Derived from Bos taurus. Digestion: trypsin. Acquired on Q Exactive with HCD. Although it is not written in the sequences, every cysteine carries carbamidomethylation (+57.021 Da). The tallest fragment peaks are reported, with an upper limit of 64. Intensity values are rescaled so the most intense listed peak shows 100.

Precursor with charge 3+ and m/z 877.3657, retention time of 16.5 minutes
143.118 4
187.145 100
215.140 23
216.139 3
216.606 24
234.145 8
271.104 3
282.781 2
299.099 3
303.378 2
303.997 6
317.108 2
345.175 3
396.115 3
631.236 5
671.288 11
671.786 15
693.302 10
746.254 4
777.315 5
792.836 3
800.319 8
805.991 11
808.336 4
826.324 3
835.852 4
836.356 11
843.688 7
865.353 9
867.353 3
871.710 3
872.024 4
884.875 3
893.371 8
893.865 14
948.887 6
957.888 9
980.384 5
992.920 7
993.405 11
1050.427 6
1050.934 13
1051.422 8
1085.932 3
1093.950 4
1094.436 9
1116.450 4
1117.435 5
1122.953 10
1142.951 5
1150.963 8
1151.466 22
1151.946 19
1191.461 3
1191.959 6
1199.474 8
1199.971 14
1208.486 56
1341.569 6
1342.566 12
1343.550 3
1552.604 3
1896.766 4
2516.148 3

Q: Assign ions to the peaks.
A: 234.145 is y2 +SK; 693.302 is y6; 808.336 is y7 +D; 865.353 is y8 +G; 980.384 is y9 +N[Deamidated]; 1117.435 is y10 +H; 1342.566 is y12 +PQ; 671.786 is y12++; 792.836 is y14++ +NQ; 836.356 is y15++ +S; 893.865 is y16++ +D; 957.888 is y17++ +Q; 993.405 is y18++ +A; 1050.934 is y19++ +D; 1094.436 is y20++ +S; 1122.953 is y21++ +G; 1151.466 is y22++ +G; 1208.486 is y23++ +N; 805.991 is y23+++; 843.688 is y24+++ +L; 215.140 is b2 +TL; 345.175 is y3-H2O; 1896.766 is y17-H2O; 948.887 is y17-H2O++; 1085.932 is y20-NH3++; 1142.951 is y22-NH3++; 1199.474 is y23-H2O++; 1199.971 is y23-NH3++; 187.145 is a2; 299.099 is int. DSN-H2O; 317.108 is int. DSN

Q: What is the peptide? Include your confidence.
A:
1) TLNGGSDAQDSNQPQHN[Deamidated]GDSNEESK	secure